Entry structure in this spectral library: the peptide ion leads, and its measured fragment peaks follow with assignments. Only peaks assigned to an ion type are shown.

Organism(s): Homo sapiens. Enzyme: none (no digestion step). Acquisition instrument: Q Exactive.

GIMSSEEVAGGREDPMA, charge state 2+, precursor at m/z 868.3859
(143.118 20) a2
(171.113 14) b2
(201.106 9) internal-PM-CO
(219.080 9) internal-MS
(229.100 10) internal-PM
(302.154 6) b3
(318.148 23) y3
(346.124 7) internal-SEE
(433.158 7) internal-SSEE
(458.202 7) internal-GRED
(775.343 16) y7
(832.362 76) y8
(903.400 100) y9
(1002.469 58) y10
(1131.512 44) y11
(1260.555 28) y12
(1347.593 36) y13
(1416.617 6) y14-H2O
(1418.625 48) b14
(1434.618 46) y14
(1565.659 14) y15
Match probability: 0.99

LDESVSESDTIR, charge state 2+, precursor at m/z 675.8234
(102.055 10) immonium E
(159.113 5) internal-SV-CO
(175.119 11) y1
(187.108 9) internal-SV
(189.087 7) internal-ES-CO
(199.072 5) internal-ES-H2O
(201.123 5) a2
(217.082 11) internal-ES
(229.118 20) b2
(245.076 16) internal-DE
(314.098 18) internal-DES-H2O
(330.165 10) a3
(332.108 10) internal-DES
(358.161 6) b3
(389.250 50) y3
(427.183 6) b4-H2O
(504.277 10) y4
(591.310 25) y5
(720.351 16) y6
(789.372 6) y7-H2O
(807.385 100) y7
(906.451 25) y8
(993.485 66) y9
(1104.510 5) y10-H2O
(1122.530 13) y10
(1237.559 25) y11
Match probability: 0.99